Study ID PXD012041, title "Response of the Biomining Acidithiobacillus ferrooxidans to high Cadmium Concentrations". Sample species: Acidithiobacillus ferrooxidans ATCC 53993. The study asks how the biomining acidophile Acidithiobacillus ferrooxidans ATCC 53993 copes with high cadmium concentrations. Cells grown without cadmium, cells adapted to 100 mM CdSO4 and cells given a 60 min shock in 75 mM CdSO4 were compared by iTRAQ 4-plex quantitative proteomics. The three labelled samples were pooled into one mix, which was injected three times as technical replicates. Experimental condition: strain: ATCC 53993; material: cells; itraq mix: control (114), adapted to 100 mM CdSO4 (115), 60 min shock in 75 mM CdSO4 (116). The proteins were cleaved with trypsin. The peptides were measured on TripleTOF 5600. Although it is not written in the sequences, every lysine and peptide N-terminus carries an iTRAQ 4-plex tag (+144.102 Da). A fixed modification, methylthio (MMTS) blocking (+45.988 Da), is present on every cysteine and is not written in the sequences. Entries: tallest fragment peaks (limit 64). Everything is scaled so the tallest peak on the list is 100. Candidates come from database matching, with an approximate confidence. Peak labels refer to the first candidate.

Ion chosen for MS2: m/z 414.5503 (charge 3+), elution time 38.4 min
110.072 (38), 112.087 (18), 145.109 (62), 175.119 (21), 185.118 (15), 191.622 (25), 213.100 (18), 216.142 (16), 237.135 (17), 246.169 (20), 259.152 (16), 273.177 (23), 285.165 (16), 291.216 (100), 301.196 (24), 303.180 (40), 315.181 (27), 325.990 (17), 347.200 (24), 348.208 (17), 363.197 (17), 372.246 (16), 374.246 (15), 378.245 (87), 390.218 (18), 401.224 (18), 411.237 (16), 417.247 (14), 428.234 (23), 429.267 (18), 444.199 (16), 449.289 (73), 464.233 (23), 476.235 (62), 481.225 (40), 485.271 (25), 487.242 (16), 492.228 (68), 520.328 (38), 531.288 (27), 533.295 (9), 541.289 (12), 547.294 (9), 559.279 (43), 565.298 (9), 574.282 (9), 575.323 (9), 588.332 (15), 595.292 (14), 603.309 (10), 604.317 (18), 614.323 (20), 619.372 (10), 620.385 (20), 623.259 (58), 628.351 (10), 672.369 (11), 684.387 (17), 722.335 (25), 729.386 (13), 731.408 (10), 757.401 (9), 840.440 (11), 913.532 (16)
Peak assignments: 291.22: y1 +K, 378.25: y2 +S, 449.29: y3 +A, 520.33: y4 +A, 216.14: b1 +A, 492.23: b3 +M(+15.99)E, 623.26: b4 +M, 722.34: b5 +V, 301.20: y5-H2O^2, 464.23: a3, 145.11: cleaved tag
Best hit: AM(+15.99)EMVAASK [70%]; AMEM(+15.99)VAASK [25%]
The site of the modification is ambiguous.
Protein match: ATP synthase gamma chain (atpG, B5ER43)
Location: 23-31
Organism: Acidithiobacillus ferrooxidans
Neutral mass: 1240.629 Da